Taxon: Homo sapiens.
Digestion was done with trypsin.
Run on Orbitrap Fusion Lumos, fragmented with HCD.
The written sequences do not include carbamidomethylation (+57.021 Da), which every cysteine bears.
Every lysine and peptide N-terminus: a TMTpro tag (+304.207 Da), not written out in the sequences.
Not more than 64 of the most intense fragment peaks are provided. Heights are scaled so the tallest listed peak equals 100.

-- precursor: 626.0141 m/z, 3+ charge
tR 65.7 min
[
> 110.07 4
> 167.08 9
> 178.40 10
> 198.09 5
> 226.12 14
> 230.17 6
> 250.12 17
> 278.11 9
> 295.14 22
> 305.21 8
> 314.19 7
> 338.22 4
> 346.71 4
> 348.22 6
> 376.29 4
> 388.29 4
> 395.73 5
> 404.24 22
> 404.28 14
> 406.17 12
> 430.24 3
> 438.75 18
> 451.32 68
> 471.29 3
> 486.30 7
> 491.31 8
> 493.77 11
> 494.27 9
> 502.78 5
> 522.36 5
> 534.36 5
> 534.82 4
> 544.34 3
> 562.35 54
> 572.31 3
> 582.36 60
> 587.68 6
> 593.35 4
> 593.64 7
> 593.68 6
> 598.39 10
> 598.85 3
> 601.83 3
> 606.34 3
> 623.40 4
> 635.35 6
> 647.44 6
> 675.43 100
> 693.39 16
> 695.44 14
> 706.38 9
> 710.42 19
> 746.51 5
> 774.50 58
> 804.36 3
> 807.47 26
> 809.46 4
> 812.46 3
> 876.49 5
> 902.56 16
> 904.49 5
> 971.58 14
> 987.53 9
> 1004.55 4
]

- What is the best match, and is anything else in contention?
  VSALVQS[+79.9663]PQMK
Estimated probability: 99%

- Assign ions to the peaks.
  451.32 = y1+ | 582.36 = y2+ | 710.42 = y3+ | 807.47 = y4+ | 404.24 = y4++ | 404.28 = b1+ | 491.31 = b2+ | 562.35 = b3+ | 675.43 = b4+ | 774.50 = b5+ | 902.56 = b6+ | 693.39 = y3-NH3+ | 395.73 = y4-NH3++ | 876.49 = y5-H3PO4+ | 438.75 = y5-H3PO4++ | 1004.55 = y6-H3PO4+ | 502.78 = y6-H3PO4++ | 544.34 = b3-H2O+ | 971.58 = b7-H3PO4+ | 376.29 = a1+ | 534.36 = a3+ | 647.44 = a4+ | 746.51 = a5+ | 593.35 = parent-H3PO4+++ | 226.12 = int(PQ) | 305.21 = tag ion | 593.68 = parent-H3PO4+++ M+1

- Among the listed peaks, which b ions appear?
  b1, b2, b3, b4, b5 and b6.

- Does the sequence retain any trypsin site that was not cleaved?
  Missed sites: 0.